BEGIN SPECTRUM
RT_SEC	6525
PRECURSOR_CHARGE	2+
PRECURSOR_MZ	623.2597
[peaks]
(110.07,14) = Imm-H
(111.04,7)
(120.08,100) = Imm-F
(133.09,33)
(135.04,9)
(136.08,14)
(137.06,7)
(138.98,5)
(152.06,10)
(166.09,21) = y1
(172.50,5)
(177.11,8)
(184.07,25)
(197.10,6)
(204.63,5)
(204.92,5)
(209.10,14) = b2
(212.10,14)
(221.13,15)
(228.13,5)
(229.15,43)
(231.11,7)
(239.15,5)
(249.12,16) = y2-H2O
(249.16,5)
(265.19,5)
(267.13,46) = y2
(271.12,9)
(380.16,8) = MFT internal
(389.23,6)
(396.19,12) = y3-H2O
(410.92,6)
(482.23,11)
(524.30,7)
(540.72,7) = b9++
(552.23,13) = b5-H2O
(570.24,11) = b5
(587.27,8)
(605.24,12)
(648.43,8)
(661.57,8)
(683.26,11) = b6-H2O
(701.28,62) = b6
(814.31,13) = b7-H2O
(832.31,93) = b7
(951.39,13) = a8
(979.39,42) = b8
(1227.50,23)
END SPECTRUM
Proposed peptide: HAMETMMFTF
Confidence: 99%
Calculated mass: 1244.5028 Da
Precursor mass error: +1.6 ppm
Intensity explained: 60%
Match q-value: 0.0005
Organism: Homo sapiens
Residues whose order the peaks leave open: H1-A2, M3-T5

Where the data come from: The sample comes from Homo sapiens. Recorded for this sample: material: primary tumor tissue (rectum); clinical group: rectum adenocarcinoma; extract: HLA class I peptides (W6/32 immunoprecipitation). Protease treatment was omitted before the peptides were measured. The measurements were made on Orbitrap Ascend.